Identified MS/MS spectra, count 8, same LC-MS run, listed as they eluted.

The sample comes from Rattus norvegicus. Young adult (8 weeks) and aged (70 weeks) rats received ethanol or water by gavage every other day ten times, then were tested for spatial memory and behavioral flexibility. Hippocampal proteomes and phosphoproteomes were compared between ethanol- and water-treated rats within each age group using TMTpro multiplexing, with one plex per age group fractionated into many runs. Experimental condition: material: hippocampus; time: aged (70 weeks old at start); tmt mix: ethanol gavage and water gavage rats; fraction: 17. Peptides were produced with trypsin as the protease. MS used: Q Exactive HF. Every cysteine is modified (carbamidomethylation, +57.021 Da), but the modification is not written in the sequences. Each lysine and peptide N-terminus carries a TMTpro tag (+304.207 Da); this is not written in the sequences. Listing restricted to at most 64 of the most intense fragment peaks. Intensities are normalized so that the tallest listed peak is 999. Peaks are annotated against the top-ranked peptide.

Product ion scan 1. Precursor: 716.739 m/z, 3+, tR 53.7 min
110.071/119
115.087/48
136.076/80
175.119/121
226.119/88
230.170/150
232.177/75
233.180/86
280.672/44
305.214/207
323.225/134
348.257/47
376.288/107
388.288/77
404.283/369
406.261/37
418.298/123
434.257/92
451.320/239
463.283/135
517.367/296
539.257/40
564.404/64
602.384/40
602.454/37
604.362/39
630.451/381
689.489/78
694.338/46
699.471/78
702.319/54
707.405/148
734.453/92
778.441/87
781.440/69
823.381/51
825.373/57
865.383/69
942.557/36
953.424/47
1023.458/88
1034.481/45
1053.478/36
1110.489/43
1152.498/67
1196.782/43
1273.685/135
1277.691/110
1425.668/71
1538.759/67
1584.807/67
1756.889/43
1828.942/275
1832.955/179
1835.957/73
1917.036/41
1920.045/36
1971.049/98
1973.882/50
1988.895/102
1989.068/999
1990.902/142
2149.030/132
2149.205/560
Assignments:
451.320 y1+ +K
564.404 y2+ +L
1196.782 y5+ +AEK
434.257 b1+ +E
694.338 b3+ +ME
823.381 b4+ +E
1023.458 b6+ +EA
1152.498 b7+ +E
1584.807 b8+ +K
406.261 a1+
305.214 whole tag
Interpretation: EMEEEAEKLK
Assignment confidence: 90%
PTMs: only the fixed ones | Calculated monoisotopic mass: 2147.1966 Da | Protein match: Polyadenylate-binding protein 2 (Pabpn1, A0A8I6A5F1) | Residues: 124-133

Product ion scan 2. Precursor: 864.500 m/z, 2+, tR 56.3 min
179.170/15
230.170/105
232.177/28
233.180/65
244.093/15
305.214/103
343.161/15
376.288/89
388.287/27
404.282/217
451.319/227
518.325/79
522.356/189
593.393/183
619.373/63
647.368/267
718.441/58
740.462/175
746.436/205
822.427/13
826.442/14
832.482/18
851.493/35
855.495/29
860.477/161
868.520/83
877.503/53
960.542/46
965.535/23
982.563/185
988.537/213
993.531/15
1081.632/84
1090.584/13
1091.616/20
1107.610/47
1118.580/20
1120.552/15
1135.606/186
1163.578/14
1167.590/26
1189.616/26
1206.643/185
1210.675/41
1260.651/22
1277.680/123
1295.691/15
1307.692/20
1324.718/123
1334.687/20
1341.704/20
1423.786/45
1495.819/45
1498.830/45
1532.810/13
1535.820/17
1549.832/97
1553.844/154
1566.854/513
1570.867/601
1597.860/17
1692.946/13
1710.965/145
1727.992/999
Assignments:
451.319 y1+ +K
522.356 y2+ +A
593.393 y3+ +A
740.462 y4+ +F
868.520 y5+ +Q
982.563 y6+ +N
1081.632 y7+ +V
1210.675 y8+ +E
1324.718 y9+ +N
404.282 b1+ +V
518.325 b2+ +N
647.368 b3+ +E
746.436 b4+ +V
860.477 b5+ +N
988.537 b6+ +Q
1135.606 b7+ +F
1206.643 b8+ +A
1277.680 b9+ +A
851.493 y5-NH3+
965.535 y6-NH3+
1307.692 y9-NH3+
1118.580 b7-NH3+
1189.616 b8-NH3+
1260.651 b9-NH3+
376.288 a1+
619.373 a3+
718.441 a4+
832.482 a5+
960.542 a6+
1107.610 a7+
855.495 precursor-H2O++
1727.992 precursor+
244.093 NE internal
343.161 NEV internal
305.214 whole tag
Interpretation: VNEVNQFAAK
Assignment confidence: 99%
PTMs: only the fixed ones | Calculated monoisotopic mass: 1726.9863 Da

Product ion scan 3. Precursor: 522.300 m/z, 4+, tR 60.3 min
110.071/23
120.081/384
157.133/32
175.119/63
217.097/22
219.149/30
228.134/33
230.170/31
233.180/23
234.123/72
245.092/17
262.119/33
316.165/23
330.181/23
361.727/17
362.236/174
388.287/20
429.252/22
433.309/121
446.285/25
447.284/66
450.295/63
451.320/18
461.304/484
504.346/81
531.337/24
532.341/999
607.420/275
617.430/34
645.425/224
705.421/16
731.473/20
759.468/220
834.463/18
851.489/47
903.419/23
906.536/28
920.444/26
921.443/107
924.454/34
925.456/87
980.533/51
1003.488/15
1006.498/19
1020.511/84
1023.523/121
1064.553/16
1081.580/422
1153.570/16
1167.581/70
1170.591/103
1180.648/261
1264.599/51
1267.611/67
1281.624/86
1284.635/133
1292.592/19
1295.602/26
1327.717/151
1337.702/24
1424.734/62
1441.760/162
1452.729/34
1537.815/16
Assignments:
175.119 y1+ +R
607.420 y2+ +K
361.727 y3++ +D
851.489 y4+ +E
980.533 y5+ +E
1081.580 y6+ +T
1180.648 y7+ +V
1327.717 y8+ +F
1441.760 y9+ +N
362.236 b1+ +G
461.304 b2+ +V
532.341 b3+ +A
645.425 b4+ +I
759.468 b5+ +N
906.536 b6+ +F
705.421 y3-NH3+
834.463 y4-NH3+
1064.553 y6-NH3+
1424.734 y9-NH3+
1537.815 y10-NH3+
433.309 a2+
504.346 a3+
617.430 a4+
731.473 a5+
228.134 IN internal
234.123 NF-CO internal
262.119 NF internal
120.081 imm(F)
Interpretation: GVAINFVTEEDKR
Assignment confidence: 99%
PTMs: only the fixed ones | Calculated monoisotopic mass: 2085.1715 Da | Protein match: Eukaryotic initiation factor 4A-II (Eif4a2, Q5RKI1) | Residues: 371-383

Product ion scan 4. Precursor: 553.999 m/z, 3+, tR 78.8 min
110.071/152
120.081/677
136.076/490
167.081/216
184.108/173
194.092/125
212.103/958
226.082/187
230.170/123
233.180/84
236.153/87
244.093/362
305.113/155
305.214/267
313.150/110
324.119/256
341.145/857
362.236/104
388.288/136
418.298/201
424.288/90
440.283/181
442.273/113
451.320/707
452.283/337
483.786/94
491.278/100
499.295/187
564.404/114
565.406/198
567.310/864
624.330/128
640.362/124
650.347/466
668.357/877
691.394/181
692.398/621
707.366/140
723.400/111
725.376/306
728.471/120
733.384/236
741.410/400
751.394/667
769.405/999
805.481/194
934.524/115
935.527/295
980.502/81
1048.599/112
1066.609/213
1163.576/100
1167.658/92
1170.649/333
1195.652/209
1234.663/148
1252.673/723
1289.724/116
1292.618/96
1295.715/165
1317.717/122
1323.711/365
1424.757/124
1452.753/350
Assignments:
451.320 y1+ +K
564.404 y2+ +L
418.298 b1+ +L
691.394 b4+ +GTD
1066.609 y6-H2O+
1167.658 y7-H2O+
136.076 imm(Y)
305.214 whole tag
Interpretation: LGTDLEYLK
Assignment confidence: 90%
PTMs: only the fixed ones | Calculated monoisotopic mass: 1658.9740 Da | Protein match: UDP-N-acetylglucosamine--peptide N-acetylglucosaminyltransferase 110 kDa subunit (Ogt, P56558) | Residues: 973-981

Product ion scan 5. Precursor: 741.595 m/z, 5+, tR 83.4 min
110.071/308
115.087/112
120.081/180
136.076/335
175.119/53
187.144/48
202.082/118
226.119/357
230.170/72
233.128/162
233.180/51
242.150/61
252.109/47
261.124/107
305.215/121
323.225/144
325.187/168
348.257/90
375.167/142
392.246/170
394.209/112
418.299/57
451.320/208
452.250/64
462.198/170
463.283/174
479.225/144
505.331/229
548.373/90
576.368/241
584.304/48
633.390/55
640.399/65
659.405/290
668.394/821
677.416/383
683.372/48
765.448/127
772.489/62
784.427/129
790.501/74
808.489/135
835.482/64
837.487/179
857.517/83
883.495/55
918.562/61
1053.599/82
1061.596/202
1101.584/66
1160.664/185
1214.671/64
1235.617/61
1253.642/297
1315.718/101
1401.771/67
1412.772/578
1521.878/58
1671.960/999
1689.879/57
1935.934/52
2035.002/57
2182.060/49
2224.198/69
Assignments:
451.320 y1+ +K
857.517 y4+ +SYR
1101.584 y6+ +ED
1214.671 y7+ +I
1315.718 y8+ +T
1412.772 y9+ +P
392.246 b1+ +S
463.283 b2+ +A
576.368 b3+ +L
677.416 b4+ +T
790.501 b5+ +I
918.562 b6+ +Q
659.405 b4-H2O+
772.489 b5-H2O+
548.373 a3+
110.071 imm(H)
120.081 imm(F)
136.076 imm(Y)
305.215 whole tag
Interpretation: SALTIQLIQNHFVDEYDPTIEDSYRK
Assignment confidence: 90%
PTMs: only the fixed ones | Calculated monoisotopic mass: 3702.9390 Da

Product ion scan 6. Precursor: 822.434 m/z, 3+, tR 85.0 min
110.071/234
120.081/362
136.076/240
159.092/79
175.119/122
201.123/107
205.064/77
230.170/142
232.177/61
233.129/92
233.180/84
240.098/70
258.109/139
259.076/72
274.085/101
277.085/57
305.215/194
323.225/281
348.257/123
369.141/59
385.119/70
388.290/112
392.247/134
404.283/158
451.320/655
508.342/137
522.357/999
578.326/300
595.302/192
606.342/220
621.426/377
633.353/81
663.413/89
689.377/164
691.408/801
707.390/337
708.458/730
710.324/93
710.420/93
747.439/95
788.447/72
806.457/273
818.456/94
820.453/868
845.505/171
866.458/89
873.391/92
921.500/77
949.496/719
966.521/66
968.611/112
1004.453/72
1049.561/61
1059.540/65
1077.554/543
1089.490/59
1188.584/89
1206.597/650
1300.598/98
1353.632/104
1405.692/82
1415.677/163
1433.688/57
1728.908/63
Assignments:
451.320 y1+ +K
522.357 y2+ +A
621.426 y3+ +V
708.458 y4+ +S
968.611 y6+ +FL
392.247 b1+ +S
578.326 b2+ +W
691.408 b3+ +I
820.453 b4+ +E
949.496 b5+ +E
1077.554 b6+ +Q
1206.597 b7+ +E
1353.632 b8+ +M[Oxidation]
1059.540 b6-H2O+
1188.584 b7-H2O+
1433.688 b10-CH4SO+
663.413 a3+
921.500 a5+
1049.561 a6+
201.123 LS internal
205.064 M[Oxidation]G internal
240.098 EQ-H2O internal
258.109 EQ internal
259.076 EM[Oxidation]-H2O internal
277.085 EM[Oxidation] internal
120.081 imm(F)
159.092 imm(W)
305.215 whole tag
Interpretation: SWIEEQEM[Oxidation]GSFLSVAK
Assignment confidence: 99%
PTMs: oxidation on M8 | Calculated monoisotopic mass: 2464.2805 Da | Protein match: Cytosol aminopeptidase (Lap3, Q68FS4) | Residues: 238-253

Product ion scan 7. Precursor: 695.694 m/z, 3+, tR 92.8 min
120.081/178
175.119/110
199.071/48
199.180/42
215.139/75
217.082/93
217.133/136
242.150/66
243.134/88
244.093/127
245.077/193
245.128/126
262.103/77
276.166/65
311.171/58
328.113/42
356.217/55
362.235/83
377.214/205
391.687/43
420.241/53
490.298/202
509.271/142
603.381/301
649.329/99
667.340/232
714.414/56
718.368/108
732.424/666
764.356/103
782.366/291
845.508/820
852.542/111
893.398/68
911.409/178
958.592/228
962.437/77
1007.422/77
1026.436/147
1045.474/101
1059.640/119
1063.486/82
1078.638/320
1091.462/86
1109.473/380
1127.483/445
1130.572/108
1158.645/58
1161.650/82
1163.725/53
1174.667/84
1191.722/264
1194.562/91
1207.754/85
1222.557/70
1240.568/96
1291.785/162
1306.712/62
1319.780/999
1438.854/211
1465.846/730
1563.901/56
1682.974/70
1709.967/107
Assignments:
175.119 y1+ +R
276.166 y2+ +T
377.214 y3+ +T
490.298 y4+ +L
603.381 y5+ +I
732.424 y6+ +E
845.508 y7+ +I
958.592 y8+ +L
1059.640 y9+ +T
1174.667 y10+ +D
362.235 b1+ +G
509.271 b2+ +M[Oxidation]
667.340 b4+ +GT
782.366 b5+ +D
911.409 b6+ +E
1026.436 b7+ +D
1127.483 b8+ +T
1240.568 b9+ +L
714.414 y6-H2O+
649.329 b4-H2O+
718.368 b5-CH4SO+
764.356 b5-H2O+
893.398 b6-H2O+
962.437 b7-CH4SO+
1063.486 b8-CH4SO+
1109.473 b8-H2O+
1222.557 b9-H2O+
199.071 TD-H2O internal
215.139 TL internal
217.082 TD internal
243.134 IE internal
245.077 DE internal
356.217 LIE internal
Interpretation: GM[Oxidation]GTDEDTLIEILTTR
Assignment confidence: 99%
PTMs: oxidation on M2 | Calculated monoisotopic mass: 2084.0632 Da | Protein match: Annexin A3 (Anxa3, P14669) | Residues: 106-121

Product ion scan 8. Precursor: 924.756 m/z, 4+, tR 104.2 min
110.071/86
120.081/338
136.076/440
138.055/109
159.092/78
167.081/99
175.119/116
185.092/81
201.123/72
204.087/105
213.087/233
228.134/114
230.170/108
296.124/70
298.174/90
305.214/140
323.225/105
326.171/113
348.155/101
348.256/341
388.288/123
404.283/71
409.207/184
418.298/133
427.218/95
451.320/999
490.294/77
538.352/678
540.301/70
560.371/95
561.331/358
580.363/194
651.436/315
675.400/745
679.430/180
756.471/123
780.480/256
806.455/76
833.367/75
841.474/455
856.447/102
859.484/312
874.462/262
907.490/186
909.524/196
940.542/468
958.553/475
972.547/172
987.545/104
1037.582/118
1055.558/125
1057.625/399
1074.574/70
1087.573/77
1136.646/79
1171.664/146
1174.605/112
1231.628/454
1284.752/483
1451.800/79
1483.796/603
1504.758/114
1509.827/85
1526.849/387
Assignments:
451.320 y1+ +K
538.352 y2+ +S
651.436 y3+ +L
780.480 y4+ +E
909.524 y5+ +E
1037.582 y6+ +Q
1136.646 y7+ +V
1483.796 y10+ +PSY
418.298 b1+ +L
560.371 b3+ +AA
675.400 b4+ +D
859.484 b6+ +PS
958.553 b7+ +V
1057.625 b8+ +V
1171.664 b9+ +N
1284.752 b10+ +L
1526.849 b13+ +GQG
841.474 b6-H2O+
940.542 b7-H2O+
1509.827 b13-NH3+
167.081 PS-H2O internal
185.092 PS internal
201.123 LS internal
213.087 DP internal
228.134 NL internal
298.174 LPS internal
326.171 PDI internal
348.155 PSY internal
427.218 PDIT internal
540.301 PDITL internal
120.081 imm(F)
136.076 imm(Y)
305.214 whole tag
Interpretation: LAADPSVVNLGQGFPDITLPSYVQEELSK
Assignment confidence: 99%
PTMs: only the fixed ones | Calculated monoisotopic mass: 3694.9955 Da | Protein match: Kynurenine--oxoglutarate transaminase 3 (Kyat3, Q58FK9) | Residues: 59-87